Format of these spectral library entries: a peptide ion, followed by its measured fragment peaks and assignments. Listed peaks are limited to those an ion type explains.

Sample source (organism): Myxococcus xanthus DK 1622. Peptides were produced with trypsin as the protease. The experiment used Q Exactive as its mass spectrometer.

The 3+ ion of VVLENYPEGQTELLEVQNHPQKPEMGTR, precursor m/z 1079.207
<peaks>
[1259.630] 999 = y22²⁺
[1043.530] 352 = y9
[690.320] 247 = y6
[1341.655] 224 = y23²⁺+i
[357.177] 215 = int LEN
[1251.117] 148 = y22-NH3²⁺
[1146.572] 143 = y20²⁺
[718.376] 138 = b6
[243.134] 133 = int LE
[1341.163] 125 = y23²⁺
[312.228] 113 = b3
[1398.179] 107 = y24²⁺
[538.287] 85 = b5-NH3
[1519.746] 82 = y26²⁺+i
[1054.035] 77 = y18²⁺
[441.271] 73 = b4
[555.314] 71 = b5
[1180.585] 66 = y10
[1422.688] 66 = y12
[244.093] 66 = int EN
[464.229] 64 = y4
[1211.094] 63 = y21²⁺
[520.239] 62 = int LENY
[1462.703] 62 = y25²⁺
[250.118] 59 = int NY-CO
[342.203] 56 = int VLE
[1521.746] 56 = y13
[407.156] 52 = int ENY
[278.114] 52 = int NY
[1650.798] 50 = y14
[1763.889] 50 = y15
[412.182] 49 = int PEGQ
[701.353] 48 = b6-NH3
[1294.638] 48 = y11
[818.424] 46 = y7
[1003.509] 44 = y17²⁺
[938.986] 43 = y16²⁺
[882.446] 40 = y15²⁺
[456.247] 39 = int VLEN
[1519.255] 37 = y26²⁺
[825.902] 31 = y14²⁺
[1389.662] 30 = y24-NH3²⁺
[227.103] 30 = int PE
[1202.589] 30 = y21-NH3²⁺
</peaks>
Estimated confidence: high

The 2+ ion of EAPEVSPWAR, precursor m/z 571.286
<peaks>
[616.320] 999 = y5
[715.387] 998 = y6
[471.245] 787 = y8²⁺
[844.430] 564 = y7
[175.119] 557 = y1
[529.287] 510 = y4
[173.092] 398 = a2
[941.477] 307 = y8
[326.170] 273 = int PEV
[84.045] 217 = Imm-E-H2O
[201.087] 146 = b2
[102.055] 140 = a1
[280.129] 139 = b3-H2O
[183.076] 111 = b2-H2O
[413.203] 94 = int PEVS
[409.171] 88 = b4-H2O
[826.413] 56 = y7-H2O
[112.088] 56 = Imm-R-NH3
[298.141] 52 = b3
[246.157] 52 = y2
[462.239] 51 = y8-H2O²⁺
[158.092] 49 = y1-NH3
</peaks>
Estimated confidence: high

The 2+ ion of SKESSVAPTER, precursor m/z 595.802
<peaks>
[975.474] 999 = y9
[846.427] 758 = y8
[84.082] 557 = Imm-K-NH3
[175.120] 554 = y1
[216.134] 544 = b2
[573.297] 442 = y5
[759.399] 380 = y7
[502.261] 343 = y4
[345.176] 320 = b3
[432.211] 308 = b4
[672.369] 252 = y6
[327.165] 156 = b3-H2O
[158.093] 140 = y1-NH3
[198.124] 118 = b2-H2O
[957.456] 117 = y9-H2O
[552.285] 108 = y10²⁺
[84.045] 107 = Imm-E-H2O
[102.055] 100 = Imm-E
[485.241] 93 = y4-NH3
[112.087] 89 = Imm-R-NH3
</peaks>
Estimated confidence: high

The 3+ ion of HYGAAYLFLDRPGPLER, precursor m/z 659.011
<peaks>
[837.951] 999 = y15²⁺
[919.485] 685 = y16²⁺
[273.135] 640 = a2
[301.130] 498 = b2
[175.119] 319 = y1
[412.741] 255 = y7²⁺
[136.076] 208 = Imm-Y
[668.374] 161 = y6
[233.165] 136 = int LF-CO
[809.441] 97 = y14²⁺
[773.926] 92 = y13²⁺
[1182.629] 72 = y10-NH3
[824.479] 65 = y7
[653.008] 60 = prec-H2O³⁺
[340.139] 59 = b3-H2O
[261.160] 54 = int LF
[292.129] 48 = int YGA
[363.165] 45 = int YGAA
[738.403] 45 = y12²⁺
[663.285] 41 = b6
[922.468] 39 = y8-NH3
[200.102] 37 = int GAA
[656.868] 36 = y11²⁺
[807.445] 36 = y7-NH3
[1295.706] 36 = y11-NH3
[158.092] 35 = y1-NH3
[207.112] 34 = int AY-CO
[235.107] 34 = int AY
[571.319] 33 = y5
[358.149] 30 = b3
</peaks>
Estimated confidence: high

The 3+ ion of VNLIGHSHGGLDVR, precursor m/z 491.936
<peaks>
[274.187] 999 = y2
[214.119] 440 = b2
[517.760] 205 = y10²⁺
[840.432] 162 = y8
[616.341] 148 = y6
[753.400] 136 = y7
[574.302] 125 = y11²⁺
[200.139] 123 = int NL-CO
[197.091] 113 = b2-NH3
[110.072] 112 = Imm-H
[195.088] 112 = int GH
[175.119] 105 = y1
[327.202] 82 = b3
[630.842] 80 = y12²⁺
[1034.512] 80 = y10
[228.134] 75 = int NL
[489.249] 69 = y9²⁺
[687.865] 65 = y13²⁺
[225.098] 57 = int HS
[186.124] 54 = a2
[167.093] 53 = int GH-CO
[282.119] 52 = int GHS
[420.720] 39 = y8²⁺
[308.171] 36 = int IGH
[565.296] 33 = y11-H2O²⁺
[679.353] 32 = y13-NH3²⁺
[377.202] 31 = y7²⁺
[621.837] 30 = y12-H2O²⁺
[264.110] 30 = int GHS-H2O
[257.161] 29 = y2-NH3
[508.756] 25 = y10-H2O²⁺
[559.321] 23 = y5
[977.489] 20 = y9
[341.219] 20 = int NLI
[1147.597] 18 = y11
[389.214] 17 = y3
[395.204] 17 = int IGHS
[822.421] 15 = y8-H2O
[158.092] 14 = y1-NH3
</peaks>
Estimated confidence: high